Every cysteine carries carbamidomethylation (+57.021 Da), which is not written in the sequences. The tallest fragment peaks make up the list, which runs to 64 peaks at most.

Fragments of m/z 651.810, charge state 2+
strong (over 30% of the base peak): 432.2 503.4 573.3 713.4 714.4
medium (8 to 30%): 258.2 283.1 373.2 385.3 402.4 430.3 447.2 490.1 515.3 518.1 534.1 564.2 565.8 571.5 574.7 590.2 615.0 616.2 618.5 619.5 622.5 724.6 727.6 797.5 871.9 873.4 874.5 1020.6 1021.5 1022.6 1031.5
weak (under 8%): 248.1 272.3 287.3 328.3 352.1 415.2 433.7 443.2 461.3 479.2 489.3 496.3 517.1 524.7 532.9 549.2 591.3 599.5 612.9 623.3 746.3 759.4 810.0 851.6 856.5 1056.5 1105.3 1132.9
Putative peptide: GPQFCPLACPR (firm)
Mods: only the fixed ones
Molecular formula: C56H87N17O15S2
Bonds covered: 6 of 10
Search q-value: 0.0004
Fragment assignments:
  272.3 y2
  283.1 b3
  415.2 y3-NH3
  430.3 b4
  432.2 y3
  503.4 y4
  573.3 b5-NH3
  590.2 b5
  713.4 y6
  714.4 y6 iso1
  873.4 y7
  1020.6 y8
  1021.5 y8 iso1
  1031.5 b9

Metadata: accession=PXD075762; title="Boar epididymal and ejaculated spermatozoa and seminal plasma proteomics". The biological material was derived from Sus scrofa domesticus. The study characterises the proteomes of boar epididymal spermatozoa, ejaculated spermatozoa and seminal plasma to identify seminal plasma proteins bound to ejaculated sperm. Pooled samples from several boars were separated by SDS-PAGE into 20 gel bands each, and each band was analysed by nanoLC-MS/MS, in technical triplicate for the sperm samples. Sample details: strain: Pietrain; material: epididymal spermatozoa; health: mature fertile; fraction: gel band 16; extract: SDS extraction, SDS-PAGE in-gel tryptic digest. Digestion: trypsin. Fragmentation: CID; instrument: LTQ Orbitrap Velos. Fragment tolerance: 0.5 m/z.